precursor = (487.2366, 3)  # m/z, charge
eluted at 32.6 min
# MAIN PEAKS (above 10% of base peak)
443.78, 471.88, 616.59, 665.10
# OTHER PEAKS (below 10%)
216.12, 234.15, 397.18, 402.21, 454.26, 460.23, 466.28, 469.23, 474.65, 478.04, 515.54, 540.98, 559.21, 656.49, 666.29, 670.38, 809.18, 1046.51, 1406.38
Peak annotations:
b4-NH3 397.18
y11³⁺ 443.78
y10²⁺ 616.59
y11²⁺ 665.10
y8 1046.51
Likeliest peptide: MPGKPC(cam)NC(cam)LVQR
Confidence: probable, 90%
PTMs: carbamidomethylation on C6 and carbamidomethylation on C8
Precursor mass error: -1.0 ppm
Intensity explained: 72%
Bond coverage: 3 of 11
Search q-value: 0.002

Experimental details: Sample origin: Nephila pilipes. Sample details: material: dragline silk. Protein cleavage by trypsin. Acquisition instrument: LTQ Orbitrap. Fragment m/z values are accurate only to about 0.5.